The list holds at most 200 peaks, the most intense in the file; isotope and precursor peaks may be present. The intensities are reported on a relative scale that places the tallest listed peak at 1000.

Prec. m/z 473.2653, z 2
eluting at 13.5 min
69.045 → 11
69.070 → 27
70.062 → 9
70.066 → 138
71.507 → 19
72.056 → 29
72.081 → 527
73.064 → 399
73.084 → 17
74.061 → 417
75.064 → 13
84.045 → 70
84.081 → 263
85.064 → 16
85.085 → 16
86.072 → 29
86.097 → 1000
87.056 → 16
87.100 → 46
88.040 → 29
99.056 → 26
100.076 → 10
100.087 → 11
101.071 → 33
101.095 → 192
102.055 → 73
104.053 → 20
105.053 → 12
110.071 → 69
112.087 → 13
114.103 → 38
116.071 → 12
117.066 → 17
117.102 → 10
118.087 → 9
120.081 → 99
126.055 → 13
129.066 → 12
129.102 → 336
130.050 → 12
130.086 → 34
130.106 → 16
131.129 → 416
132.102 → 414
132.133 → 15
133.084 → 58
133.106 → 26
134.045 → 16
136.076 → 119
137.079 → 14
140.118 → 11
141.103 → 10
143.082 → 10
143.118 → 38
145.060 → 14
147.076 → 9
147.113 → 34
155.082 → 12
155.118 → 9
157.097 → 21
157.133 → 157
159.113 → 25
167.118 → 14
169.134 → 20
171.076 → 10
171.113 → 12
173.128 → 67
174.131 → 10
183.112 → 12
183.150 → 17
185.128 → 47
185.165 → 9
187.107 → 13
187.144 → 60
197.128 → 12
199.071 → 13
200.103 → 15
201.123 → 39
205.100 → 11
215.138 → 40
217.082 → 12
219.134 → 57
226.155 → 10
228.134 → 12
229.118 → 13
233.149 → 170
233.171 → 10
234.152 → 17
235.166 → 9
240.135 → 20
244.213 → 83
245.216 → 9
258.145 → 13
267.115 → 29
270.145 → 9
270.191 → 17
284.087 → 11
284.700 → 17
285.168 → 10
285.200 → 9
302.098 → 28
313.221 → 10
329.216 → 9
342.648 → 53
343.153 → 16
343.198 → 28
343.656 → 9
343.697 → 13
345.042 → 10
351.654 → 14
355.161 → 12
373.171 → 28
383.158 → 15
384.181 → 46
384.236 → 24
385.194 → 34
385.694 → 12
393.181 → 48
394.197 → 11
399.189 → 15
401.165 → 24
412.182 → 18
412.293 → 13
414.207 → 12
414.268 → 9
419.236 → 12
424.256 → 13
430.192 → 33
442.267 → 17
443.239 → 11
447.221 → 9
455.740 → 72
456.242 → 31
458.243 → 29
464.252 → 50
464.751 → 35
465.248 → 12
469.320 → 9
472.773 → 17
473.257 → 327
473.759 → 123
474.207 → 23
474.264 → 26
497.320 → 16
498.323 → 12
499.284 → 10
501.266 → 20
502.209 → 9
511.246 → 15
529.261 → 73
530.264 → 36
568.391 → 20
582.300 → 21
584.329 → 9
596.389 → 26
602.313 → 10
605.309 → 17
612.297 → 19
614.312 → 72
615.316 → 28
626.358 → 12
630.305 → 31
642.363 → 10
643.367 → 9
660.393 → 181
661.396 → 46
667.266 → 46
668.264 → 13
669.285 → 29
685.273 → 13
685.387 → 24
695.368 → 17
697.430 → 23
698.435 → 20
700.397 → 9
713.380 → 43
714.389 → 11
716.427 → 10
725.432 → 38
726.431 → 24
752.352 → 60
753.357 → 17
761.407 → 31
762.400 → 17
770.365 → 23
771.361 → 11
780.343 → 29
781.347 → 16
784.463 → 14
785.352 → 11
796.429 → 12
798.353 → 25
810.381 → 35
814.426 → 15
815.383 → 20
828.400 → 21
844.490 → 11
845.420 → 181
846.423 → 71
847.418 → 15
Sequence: ALKEGDVTI, 95%
PTMs: none | Chemical formula: C41H72N10O15 | Explained intensity: 40% | Bonds covered: 7 of 8 | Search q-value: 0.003 | Protein: Serologically defined colon cancer antigen 8 (SDCCAG8, Q86SQ7) | Stretches of unproven order: A1-L2
What each peak is: 72.081 imm V; 73.084 imm V iso1; 74.061 imm T; 75.064 imm T iso1; 84.045 imm E-H2O; 84.081 imm K-NH3; 85.085 imm K-NH3 iso1; 86.097 imm L/I; 87.100 imm L/I iso1; 88.040 imm D; 102.055 imm E; 132.102 y(1); 133.106 y(1) iso1; 157.133 a(2); 167.118 b(2)-H2O; 185.128 b(2); 215.138 y(2)-H2O; 233.149 y(2); 234.152 y(2) iso1; 284.087 EGD-H2O internal; 302.098 EGD internal; 313.221 b(3); 373.171 GDVT internal; 401.165 EGDV internal; 414.268 a(4); 424.256 b(4)-H2O; 430.192 KEGD internal; 442.267 b(4); 499.284 b(5); 614.312 b(6); 615.316 b(6) iso1; 685.387 a(7); 695.368 b(7)-H2O; 713.380 b(7); 714.389 b(7) iso1; 761.407 y(7); 814.426 b(8)

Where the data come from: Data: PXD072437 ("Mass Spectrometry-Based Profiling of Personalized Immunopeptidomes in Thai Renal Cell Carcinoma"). This sample is of Homo sapiens origin. Sample conditions: material: kidney tumour tissue; clinical group: renal cell carcinoma; extract: HLA class I immunopeptides (W6/32 immunoprecipitation); fraction: 2. No digest: the peptides were measured without adding a protease. MS/MS acquired on Q Exactive HF.